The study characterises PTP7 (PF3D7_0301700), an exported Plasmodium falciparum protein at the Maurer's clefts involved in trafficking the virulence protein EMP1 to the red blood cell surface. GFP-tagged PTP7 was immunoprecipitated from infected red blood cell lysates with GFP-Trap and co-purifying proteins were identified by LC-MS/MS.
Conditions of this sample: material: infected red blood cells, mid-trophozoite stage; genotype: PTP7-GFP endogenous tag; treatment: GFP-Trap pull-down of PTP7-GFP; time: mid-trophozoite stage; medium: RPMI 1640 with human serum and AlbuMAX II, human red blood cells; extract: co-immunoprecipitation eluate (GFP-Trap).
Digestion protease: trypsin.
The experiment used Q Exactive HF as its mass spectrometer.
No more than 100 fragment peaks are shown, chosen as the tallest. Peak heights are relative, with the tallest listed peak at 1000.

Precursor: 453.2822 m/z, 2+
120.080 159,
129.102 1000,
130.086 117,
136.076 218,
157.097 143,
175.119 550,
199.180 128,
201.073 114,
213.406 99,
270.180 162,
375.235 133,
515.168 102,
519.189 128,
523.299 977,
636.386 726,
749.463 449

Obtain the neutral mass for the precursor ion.
Applying (m/z − 1.00728) × 2 yields 904.550 Da.

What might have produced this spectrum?
  GVILGYKR (prob. 0.98)

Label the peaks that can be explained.
129.102 is a2, 523.299 is y4, 636.386 is y5, 175.119 is y1, 749.463 is y6, 136.076 is Y immonium, 270.180 is b3, 157.097 is b2, 375.235 is y6²⁺